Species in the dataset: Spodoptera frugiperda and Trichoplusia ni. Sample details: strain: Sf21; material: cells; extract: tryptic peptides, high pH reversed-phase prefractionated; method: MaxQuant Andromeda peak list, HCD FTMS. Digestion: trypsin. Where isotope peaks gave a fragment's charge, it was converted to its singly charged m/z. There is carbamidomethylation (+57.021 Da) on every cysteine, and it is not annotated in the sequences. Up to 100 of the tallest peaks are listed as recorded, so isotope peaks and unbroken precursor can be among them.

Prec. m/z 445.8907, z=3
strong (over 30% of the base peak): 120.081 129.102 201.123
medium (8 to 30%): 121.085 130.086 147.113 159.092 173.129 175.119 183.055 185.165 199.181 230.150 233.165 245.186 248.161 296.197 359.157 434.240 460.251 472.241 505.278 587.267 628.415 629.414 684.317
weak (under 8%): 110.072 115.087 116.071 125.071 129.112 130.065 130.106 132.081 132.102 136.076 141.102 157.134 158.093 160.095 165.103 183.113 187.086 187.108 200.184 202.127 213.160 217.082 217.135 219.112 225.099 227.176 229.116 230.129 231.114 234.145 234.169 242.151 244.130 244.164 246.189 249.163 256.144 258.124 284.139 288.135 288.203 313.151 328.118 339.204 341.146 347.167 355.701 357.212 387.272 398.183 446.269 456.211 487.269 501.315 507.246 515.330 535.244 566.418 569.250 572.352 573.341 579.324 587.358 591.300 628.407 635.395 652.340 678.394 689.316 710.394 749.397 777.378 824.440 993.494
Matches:
1) DLKDDPFAWTK (0.99)
Mods: none | Theoretical neutral mass: 1334.6507 Da | Precursor mass error: -0.3 ppm | Explained intensity: 56% | Cleavages seen: 9 of 10 | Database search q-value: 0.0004 | Observed mass: 1334.650 Da
Labelled peaks:
120.081  immonium F
201.123  a2
129.102  y1-H2O
248.161  y2
587.267  b5
505.278  y4
147.113  y1
159.092  immonium W
434.240  y3
359.157  internal KDD
130.086  y1-NH3
121.085  immonium F isotope
472.241  b4
684.317  b6
230.150  y2-H2O
258.124  internal AW
652.340  y5
569.250  b5-H2O
749.397  y6
229.116  b2
249.163  y2 isotope
230.129  internal AW-CO
202.127  a2 isotope
244.130  internal KD
456.211  internal KDDP
288.135  internal WT
116.071  y2-NH3++
357.212  b3
487.269  y4-H2O
160.095  immonium W isotope
339.204  b3-H2O
219.112  internal FA